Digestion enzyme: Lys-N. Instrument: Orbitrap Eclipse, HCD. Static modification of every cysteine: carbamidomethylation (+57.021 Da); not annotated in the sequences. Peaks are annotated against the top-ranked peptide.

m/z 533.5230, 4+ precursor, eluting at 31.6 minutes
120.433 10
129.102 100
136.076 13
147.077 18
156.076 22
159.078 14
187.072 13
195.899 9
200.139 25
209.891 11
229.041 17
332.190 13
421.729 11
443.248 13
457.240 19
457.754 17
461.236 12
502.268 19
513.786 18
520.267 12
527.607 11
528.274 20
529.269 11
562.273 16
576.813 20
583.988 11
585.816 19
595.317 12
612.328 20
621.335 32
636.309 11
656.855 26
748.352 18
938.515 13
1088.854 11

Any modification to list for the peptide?
No, none to report.

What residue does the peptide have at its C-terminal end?
Asparagine, i.e. N.

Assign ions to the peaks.
332.190 = y3; 461.236 = y4; 562.273 = y5; 748.352 = y7; 421.729 = b7++; 457.240 = b8++; 513.786 = b9++; 585.816 = b11++; 621.335 = b12++; 656.855 = b13++; 636.309 = y14-H2O++; 576.813 = b11-H2O++; 612.328 = b12-H2O++; 529.269 = prec-NH3++++

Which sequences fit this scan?
  KTREAQQALGSAAADATEAKN [0.99]

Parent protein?
Laminin subunit gamma-1 (LAMC1, P11047), residues 1404 to 1424.

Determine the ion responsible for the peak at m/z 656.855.
m/z 656.855 = b13++; the first 13 residues (KTREAQQALGSAA), charge 2+.

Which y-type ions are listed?
y3, y4, y5 and y7.

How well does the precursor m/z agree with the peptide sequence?
Theory gives m/z 533.5239; the error is then -1.7 ppm.